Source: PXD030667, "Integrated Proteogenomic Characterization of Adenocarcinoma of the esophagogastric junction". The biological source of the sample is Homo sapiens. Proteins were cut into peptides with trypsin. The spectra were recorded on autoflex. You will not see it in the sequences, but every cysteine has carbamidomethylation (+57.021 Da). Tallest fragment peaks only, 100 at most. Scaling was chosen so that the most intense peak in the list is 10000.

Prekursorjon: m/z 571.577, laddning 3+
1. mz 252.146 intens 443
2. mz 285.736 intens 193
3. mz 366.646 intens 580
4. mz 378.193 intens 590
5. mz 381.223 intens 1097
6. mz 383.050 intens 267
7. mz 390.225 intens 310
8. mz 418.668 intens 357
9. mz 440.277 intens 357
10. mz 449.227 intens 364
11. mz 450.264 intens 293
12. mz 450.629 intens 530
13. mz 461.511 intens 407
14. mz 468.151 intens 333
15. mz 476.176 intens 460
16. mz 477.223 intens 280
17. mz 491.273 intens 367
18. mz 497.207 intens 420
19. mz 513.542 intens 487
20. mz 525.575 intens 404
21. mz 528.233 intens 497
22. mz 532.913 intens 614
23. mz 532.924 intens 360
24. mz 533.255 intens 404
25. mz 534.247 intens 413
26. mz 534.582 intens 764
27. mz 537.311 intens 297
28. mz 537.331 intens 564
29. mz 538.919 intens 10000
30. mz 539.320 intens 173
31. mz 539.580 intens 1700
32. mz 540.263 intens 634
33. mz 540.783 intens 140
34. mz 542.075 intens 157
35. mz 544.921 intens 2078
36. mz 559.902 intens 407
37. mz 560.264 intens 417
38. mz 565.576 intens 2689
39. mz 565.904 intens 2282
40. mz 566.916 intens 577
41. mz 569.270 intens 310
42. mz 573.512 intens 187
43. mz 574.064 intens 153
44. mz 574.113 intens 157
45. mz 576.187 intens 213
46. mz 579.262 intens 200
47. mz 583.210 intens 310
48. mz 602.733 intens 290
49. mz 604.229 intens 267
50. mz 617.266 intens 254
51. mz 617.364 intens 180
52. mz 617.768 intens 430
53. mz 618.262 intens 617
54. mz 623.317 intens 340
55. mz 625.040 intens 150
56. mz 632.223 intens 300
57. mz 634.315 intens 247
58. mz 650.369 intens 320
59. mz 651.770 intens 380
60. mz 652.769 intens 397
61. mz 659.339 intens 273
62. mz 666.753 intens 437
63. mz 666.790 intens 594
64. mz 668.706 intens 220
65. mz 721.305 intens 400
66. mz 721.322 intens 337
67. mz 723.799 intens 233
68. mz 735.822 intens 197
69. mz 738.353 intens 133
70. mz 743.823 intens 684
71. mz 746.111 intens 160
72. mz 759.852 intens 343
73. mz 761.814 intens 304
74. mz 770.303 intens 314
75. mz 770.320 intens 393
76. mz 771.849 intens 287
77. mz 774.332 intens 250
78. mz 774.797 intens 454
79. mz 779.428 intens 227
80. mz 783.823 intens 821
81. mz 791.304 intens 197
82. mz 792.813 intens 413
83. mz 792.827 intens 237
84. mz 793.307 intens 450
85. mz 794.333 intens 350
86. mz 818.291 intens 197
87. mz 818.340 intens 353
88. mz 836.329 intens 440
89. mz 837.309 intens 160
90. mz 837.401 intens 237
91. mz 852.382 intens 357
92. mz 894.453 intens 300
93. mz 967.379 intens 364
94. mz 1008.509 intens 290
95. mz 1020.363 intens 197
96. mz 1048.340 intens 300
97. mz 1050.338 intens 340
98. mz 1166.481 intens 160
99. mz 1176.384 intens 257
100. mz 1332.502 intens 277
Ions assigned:
mz,ion
381.223,y3
623.317,y6
738.353,y7
852.382,y8
632.223,y11++
450.264,b3
617.266,b4
366.646,b5++
602.733,b10++
1332.502,b11
666.753,b11++
783.823,b13++
491.273,y4-H2O
721.322,y7-NH3
651.770,y12-H3PO4++
770.303,y13-NH3++
634.315,b5-H3PO4
617.768,b11-H3PO4++
774.797,b13-H2O++
538.919,parent-H3PO4+++
565.576,parent-H2O+++
565.904,parent-NH3+++
576.187,internal-RHS[Phospho]D
Interpretation: RRHS[Phospho]DENDGGQPHK, 99%
Share of listed intensity explained: 44% | Cleavages seen: 9 of 13 | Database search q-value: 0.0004 | Protein: Nuclear cap-binding protein subunit 1 (NCBP1, Q09161) | Order taken from the database: R1-H3, P12-H13